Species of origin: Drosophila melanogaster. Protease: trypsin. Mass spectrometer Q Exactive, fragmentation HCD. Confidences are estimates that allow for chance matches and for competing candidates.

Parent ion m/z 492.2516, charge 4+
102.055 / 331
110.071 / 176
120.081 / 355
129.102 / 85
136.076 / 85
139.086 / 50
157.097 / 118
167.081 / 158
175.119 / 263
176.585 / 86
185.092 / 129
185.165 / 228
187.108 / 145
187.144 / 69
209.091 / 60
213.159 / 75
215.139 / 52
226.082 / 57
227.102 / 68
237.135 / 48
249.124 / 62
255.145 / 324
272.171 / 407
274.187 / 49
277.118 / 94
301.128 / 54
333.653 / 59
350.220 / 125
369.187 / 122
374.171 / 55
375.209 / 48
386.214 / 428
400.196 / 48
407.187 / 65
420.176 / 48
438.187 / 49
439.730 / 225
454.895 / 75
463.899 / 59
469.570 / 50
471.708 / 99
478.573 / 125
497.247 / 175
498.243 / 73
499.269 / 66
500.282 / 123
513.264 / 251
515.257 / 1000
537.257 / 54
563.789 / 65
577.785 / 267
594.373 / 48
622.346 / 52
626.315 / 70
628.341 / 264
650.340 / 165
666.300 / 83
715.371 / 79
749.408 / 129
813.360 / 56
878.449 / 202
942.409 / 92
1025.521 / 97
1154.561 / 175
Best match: IVHYHVEFEPSIENPR
Estimated probability: 99%
PTMs: none
Precursor error: +1.4 ppm
Share of listed intensity explained: 80%
Bond coverage: 13 of 15
Source protein: Protein piwi (piwi, Q9VKM1)
Taxon: Drosophila melanogaster
Neutral mass: 1964.977 Da
Order not shown by the fragments: I1-V2, Y4-H5
Annotation:
515.257,y4
386.214,y3
272.171,y2
120.081,Imm-F
102.055,Imm-E
255.145,y2-NH3
577.785,b9 2+
628.341,y5
175.119,y1
513.264,b8 2+
185.165,a2
439.730,b7 2+
878.449,b7
110.071,Imm-H
497.247,y4-H2O
1154.561,b9
650.340,b5
167.081,int(PS-H2O)
185.092,int(PS)
749.408,b6
350.220,b3
369.187,y3-NH3
157.097,int(PS-CO)
1025.521,b8
277.118,int(EF)
136.076,Imm-Y
715.371,y6
213.159,b2
626.315,b10 2+
227.102,int(EP)
249.124,y4-H2O 2+
209.091,int(EP-H2O)
374.171,int(FEP)
301.128,int(HY)
537.257,int(VHYH)
622.346,a5
438.187,int(HYH)
237.135,int(VH)
375.209,b6 2+
400.196,int(VHY)